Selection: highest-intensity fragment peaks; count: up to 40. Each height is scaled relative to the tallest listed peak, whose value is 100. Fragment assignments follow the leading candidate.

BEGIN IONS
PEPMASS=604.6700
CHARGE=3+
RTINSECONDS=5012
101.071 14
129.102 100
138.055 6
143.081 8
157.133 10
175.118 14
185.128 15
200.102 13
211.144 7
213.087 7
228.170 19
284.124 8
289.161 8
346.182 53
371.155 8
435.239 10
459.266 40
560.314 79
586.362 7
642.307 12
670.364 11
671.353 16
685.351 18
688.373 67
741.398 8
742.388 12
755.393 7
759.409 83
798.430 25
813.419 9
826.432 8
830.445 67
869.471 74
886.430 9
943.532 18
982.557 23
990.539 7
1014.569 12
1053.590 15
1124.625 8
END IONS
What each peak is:
175.118	y1
289.161	y2
346.182	y3
459.266	y4
560.314	y5
688.373	y6
759.409	y7
830.445	y8
943.532	y9
1014.569	y10
228.170	b2
685.351	b7
798.430	b8
869.471	b9
435.239	b9^2+
982.557	b10
1053.590	b11
1124.625	b12
670.364	y6-H2O
741.398	y7-H2O
742.388	y7-NH3
813.419	y8-NH3
211.144	b2-NH3
143.081	AA internal
157.133	IA-CO internal
185.128	IA internal
200.102	AQ internal
213.087	PD internal
284.124	PDA internal
371.155	PDAS internal
101.071	Q immonium
Call: VKPDASSIALAAQTLGNR
ID confidence: high
Monoisotopic mass: 1810.9901 Da
Bond coverage: 12 of 17
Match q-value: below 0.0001
Order not shown by the fragments: V1-K2, P3-S7

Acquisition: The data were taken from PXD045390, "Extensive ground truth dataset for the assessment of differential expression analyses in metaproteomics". Protease for the digest: trypsin. The spectra come from Orbitrap Exploris 480, and fragmentation was by HCD.